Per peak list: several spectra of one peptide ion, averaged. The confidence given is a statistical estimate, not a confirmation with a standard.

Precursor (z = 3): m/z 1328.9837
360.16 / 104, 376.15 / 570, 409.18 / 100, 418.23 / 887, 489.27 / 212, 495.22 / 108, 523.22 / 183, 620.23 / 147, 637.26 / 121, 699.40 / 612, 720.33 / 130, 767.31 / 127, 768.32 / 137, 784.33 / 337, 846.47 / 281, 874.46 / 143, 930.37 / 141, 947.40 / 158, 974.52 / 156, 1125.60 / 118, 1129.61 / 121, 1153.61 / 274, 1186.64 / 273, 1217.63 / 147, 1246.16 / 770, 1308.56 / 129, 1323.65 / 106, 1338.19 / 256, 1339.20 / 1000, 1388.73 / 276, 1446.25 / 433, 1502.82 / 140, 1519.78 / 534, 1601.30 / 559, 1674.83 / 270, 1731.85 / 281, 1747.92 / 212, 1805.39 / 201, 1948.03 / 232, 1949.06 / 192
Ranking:
1. DM[Oxidation]IFNFYFDVWGQGTTVTVSSASTKGPSVFPLAPSSK | 99%
Calculated mass: 3983.9292 Da
Explained peaks:
360.16 / 104 = ?, 376.15 / 570 = b3, 409.18 / 100 = internal FNF, 418.23 / 887 = y4, 489.27 / 212 = y5, 495.22 / 108 = a4, 523.22 / 183 = b4, 620.23 / 147 = b5-NH3, 637.26 / 121 = b5, 699.40 / 612 = y7, 720.33 / 130 = b6-CH4SO, 767.31 / 127 = b6-NH3, 768.32 / 137 = ?, 784.33 / 337 = b6, 846.47 / 281 = y8, 874.46 / 143 = y18^2, 930.37 / 141 = b7-NH3, 947.40 / 158 = b7, 974.52 / 156 = y20^2, 1125.60 / 118 = ?, 1129.61 / 121 = y11, 1153.61 / 274 = y24^2, 1186.64 / 273 = y12, 1217.63 / 147 = y25^2, 1246.16 / 770 = y26^2, 1308.56 / 129 = b10, 1323.65 / 106 = ?, 1338.19 / 256 = ?, 1339.20 / 1000 = y27^2, 1388.73 / 276 = y28^2, 1446.25 / 433 = y29^2, 1502.82 / 140 = y15, 1519.78 / 534 = y30^2, 1601.30 / 559 = y31^2, 1674.83 / 270 = y32^2, 1731.85 / 281 = y33^2, 1747.92 / 212 = y18, 1805.39 / 201 = y34^2, 1948.03 / 232 = y20, 1949.06 / 192 = y20 M+1

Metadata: The peptide ions were fragmented by HCD.